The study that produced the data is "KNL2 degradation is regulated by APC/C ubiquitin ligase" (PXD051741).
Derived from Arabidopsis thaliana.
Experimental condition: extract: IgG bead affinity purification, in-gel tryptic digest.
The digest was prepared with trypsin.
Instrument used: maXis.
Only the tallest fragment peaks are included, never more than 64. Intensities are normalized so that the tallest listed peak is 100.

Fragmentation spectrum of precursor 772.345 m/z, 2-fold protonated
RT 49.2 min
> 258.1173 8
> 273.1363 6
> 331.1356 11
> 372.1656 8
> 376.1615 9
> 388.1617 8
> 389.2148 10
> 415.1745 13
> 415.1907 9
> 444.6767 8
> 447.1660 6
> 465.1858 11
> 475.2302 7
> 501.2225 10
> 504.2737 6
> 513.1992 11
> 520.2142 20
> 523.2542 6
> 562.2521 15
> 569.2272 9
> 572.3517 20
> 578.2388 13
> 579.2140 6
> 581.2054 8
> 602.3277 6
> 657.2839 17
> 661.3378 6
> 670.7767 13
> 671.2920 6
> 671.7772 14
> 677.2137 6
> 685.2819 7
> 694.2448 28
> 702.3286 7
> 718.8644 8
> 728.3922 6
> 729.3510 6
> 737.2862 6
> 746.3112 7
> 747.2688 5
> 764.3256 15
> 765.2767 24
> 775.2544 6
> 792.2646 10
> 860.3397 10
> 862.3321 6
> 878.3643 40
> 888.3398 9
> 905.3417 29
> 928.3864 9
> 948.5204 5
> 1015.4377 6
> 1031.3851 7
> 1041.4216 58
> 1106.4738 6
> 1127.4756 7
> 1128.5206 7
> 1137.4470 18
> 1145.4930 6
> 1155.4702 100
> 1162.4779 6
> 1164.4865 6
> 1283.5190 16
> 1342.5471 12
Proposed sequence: NPDDHDALYNWAL (confident, 99%)
Modifications: none | Theoretical neutral mass: 1542.6739 Da | Share of listed intensity explained: 43% | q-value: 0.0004 | Precursor neutral mass: 1542.675 Da | Termini: one end was not made by the enzyme | Order taken from the database: N1-H5, W11-L13
Assignments: 389.21 [y3], 579.21 [b5], 694.24 [b6], 765.28 [b7], 878.36 [b8], 1041.42 [b9], 1155.47 [b10], 578.24 [b10++], 677.21 [b6-NH3], 747.27 [b7-H2O], 860.34 [b8-H2O], 1137.45 [b10-H2O], 569.23 [b10-H2O++], 737.29 [a7], 1127.48 [a10], 372.17 [internal NWA]